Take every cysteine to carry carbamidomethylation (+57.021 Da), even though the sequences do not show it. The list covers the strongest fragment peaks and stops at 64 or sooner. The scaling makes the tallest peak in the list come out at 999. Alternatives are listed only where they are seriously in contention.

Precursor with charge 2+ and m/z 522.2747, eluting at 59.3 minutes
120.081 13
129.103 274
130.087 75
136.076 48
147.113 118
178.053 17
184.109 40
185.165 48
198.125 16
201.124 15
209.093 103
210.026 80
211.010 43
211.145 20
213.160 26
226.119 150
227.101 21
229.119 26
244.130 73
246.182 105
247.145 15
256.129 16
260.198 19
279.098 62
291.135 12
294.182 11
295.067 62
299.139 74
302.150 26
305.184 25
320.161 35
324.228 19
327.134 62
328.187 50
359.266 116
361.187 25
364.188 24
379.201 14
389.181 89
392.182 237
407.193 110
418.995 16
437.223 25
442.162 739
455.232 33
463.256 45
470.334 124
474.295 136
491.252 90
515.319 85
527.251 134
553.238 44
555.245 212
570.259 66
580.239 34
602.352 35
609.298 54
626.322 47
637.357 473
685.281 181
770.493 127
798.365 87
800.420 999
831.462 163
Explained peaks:
ion	m/z
y6	800.420
internal YYD	442.162
y5	637.357
y1-H2O	129.103
internal YDL	392.182
internal YYDL	555.245
b5	685.281
b2-H2O	226.119
y4	474.295
y1	147.113
y3	359.266
b3	407.193
y2	246.182
internal YDLV	491.252
b3-H2O	389.181
b6	798.365
y1-NH3	130.087
internal YY-CO	299.139
b2	244.130
b4	570.259
internal YY	327.134
internal YD	279.098
internal DLV	328.187
imm(Y)	136.076
internal LV-CO	185.165
internal KYY	455.232
internal DL	229.119
internal LV	213.160
b2-NH3	227.101
internal DL-CO	201.124
a3	379.201
Shortlist: {"DKYYDLVK": "99%"}
PTMs: none
Chemical formula: C49H74N10O15
Precursor error: +1.3 ppm
Matched intensity: 76%
Backbone bonds with an ion: 6 of 7
Protein: Uncharacterized protein (CHLRE_09g405500v5, A0A2K3DF70)
Location: 111-118
Protein's organism: Chlamydomonas reinhardtii
Peptide ends: one end was not made by the enzyme
Order taken from the database: D1-K2

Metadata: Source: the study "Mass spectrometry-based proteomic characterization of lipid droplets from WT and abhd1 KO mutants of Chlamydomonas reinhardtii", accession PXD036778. Organism(s): Chlamydomonas reinhardtii. Sample conditions: material: isolated lipid droplets; treatment: nitrogen starvation; genotype: abhd1-2 knockout. The enzyme used for digestion was trypsin. MS/MS acquired on Q Exactive HF.